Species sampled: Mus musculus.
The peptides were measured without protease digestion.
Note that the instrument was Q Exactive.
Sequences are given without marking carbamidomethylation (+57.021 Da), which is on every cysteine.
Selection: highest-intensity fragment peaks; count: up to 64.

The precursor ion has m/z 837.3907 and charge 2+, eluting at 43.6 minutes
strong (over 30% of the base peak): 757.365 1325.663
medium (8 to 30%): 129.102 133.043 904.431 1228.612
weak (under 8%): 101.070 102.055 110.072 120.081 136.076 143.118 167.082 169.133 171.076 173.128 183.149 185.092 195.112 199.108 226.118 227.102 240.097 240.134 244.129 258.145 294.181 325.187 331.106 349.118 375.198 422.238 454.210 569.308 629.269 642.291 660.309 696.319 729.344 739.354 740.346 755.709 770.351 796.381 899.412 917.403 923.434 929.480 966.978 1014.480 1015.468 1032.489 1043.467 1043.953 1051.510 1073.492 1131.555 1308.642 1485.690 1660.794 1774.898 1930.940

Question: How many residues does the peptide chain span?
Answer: 14 amino acid residues.

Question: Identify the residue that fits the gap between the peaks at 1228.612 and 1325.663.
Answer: The match is proline (P): gap 97.051, residue mass 97.053.

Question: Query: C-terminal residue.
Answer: It is lysine (K).

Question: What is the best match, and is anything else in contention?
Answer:
  STCPPVQFPPCQQK	0.99

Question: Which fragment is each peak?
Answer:
imm(Q): 101.07
imm(F): 120.08
y1-H2O: 129.10
imm(C(cam)): 133.04
b2-H2O: 171.08
internal-PP: 195.11
y2-NH3: 258.15
internal-PPV: 294.18
internal-PVQ: 325.19
b3-H2O: 331.11
b3: 349.12
internal-VQF: 375.20
internal-PPVQ: 422.24
internal-CPPV: 454.21
internal-PPVQF: 569.31
b6: 642.29
y5: 660.31
y6-NH3: 740.35
y6: 757.37
b7: 770.35
b8-H2O: 899.41
y7: 904.43
b8: 917.40
b9: 1014.48
y8-NH3: 1015.47
y8: 1032.49
y9: 1131.56
y10: 1228.61
y11-NH3: 1308.64
y11: 1325.66
y12: 1485.69

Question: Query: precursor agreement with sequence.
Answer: The mass error is -2.0 ppm, as the calculated m/z is 837.3924.

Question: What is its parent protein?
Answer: Small proline-rich protein 2A1 (Sprr2a1, Q9CQK8), residues 70 to 83.

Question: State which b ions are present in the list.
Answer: b3, b6, b7, b8 and b9.

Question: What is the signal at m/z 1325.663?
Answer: m/z 1325.663 is y11: the last 11 residues (PPVQFPPCQQK), charge 1+.